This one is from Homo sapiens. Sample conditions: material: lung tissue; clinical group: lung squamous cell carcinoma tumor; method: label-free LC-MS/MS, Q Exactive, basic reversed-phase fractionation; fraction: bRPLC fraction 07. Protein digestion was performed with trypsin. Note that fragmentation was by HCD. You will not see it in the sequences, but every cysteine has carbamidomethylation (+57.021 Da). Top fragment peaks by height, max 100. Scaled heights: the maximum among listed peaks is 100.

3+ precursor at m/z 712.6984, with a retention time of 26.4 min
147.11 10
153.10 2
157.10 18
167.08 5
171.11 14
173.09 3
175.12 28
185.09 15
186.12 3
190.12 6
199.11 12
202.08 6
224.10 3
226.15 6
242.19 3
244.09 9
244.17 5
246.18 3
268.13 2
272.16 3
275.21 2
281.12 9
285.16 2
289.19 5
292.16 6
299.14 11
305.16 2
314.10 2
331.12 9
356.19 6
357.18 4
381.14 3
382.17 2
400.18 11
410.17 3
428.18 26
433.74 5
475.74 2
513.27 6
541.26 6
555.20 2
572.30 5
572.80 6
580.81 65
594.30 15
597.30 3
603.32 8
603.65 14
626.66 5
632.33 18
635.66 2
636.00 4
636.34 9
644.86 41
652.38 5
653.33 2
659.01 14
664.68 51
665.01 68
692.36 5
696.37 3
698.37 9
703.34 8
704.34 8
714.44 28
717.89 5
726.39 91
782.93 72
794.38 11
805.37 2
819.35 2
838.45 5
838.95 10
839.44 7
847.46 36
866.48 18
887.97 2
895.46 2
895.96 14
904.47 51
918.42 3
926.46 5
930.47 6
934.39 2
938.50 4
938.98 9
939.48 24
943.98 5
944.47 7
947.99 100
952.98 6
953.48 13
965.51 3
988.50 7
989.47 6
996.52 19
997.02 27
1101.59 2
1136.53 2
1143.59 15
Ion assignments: 175.12 [y1]; 594.30 [y5]; 794.38 [y7]; 475.74 [y8++]; 580.81 [y10++]; 644.86 [y11++]; 726.39 [y12++]; 782.93 [y13++]; 847.46 [y14++]; 904.47 [y15++]; 603.32 [y15+++]; 947.99 [y16++]; 632.33 [y16+++]; 996.52 [y17++]; 664.68 [y17+++]; 305.16 [y2-NH3]; 1143.59 [y10-NH3]; 572.30 [y10-NH3++]; 838.45 [y14-H2O++]; 895.96 [y15-NH3++]; 938.98 [y16-H2O++]; 939.48 [y16-NH3++]; 224.10 [b2-H2O]; 555.20 [b5-NH3]; 698.37 [b12-H2O++]; 157.10 [int(PS-CO)]; 167.08 [int(PS-H2O)]; 185.09 [int(PS)]; 202.08 [int(SN)]; 226.15 [int(KP)]; 244.09 [int(NE)]; 281.12 [int(PSN-H2O)]; 292.16 [int(YK)]; 299.14 [int(PSN)]; 331.12 [int(SNE)]; 357.18 [int(NEL)]; 428.18 [int(PSNE)]; 541.26 [int(PSNEL)]; 572.80 [y10-NH3++ 13C]; 603.65 [y15+++ 13C]; 665.01 [y17+++ 13C]; 997.02 [y17++ 13C]
Peptide candidates: {"(+43.01)-TPSNELYKPLRAEGTNFR": "high, 99%"}
Modified residues: carbamylation on the N-terminus
Elemental formula: C93H146N28O30
Theoretical neutral mass: 2135.0760 Da
Precursor mass error: -1.2 ppm
Matched intensity: 74%
Protein: Programmed cell death 6-interacting protein (PDCD6IP, Q8WUM4)
Taxon: Homo sapiens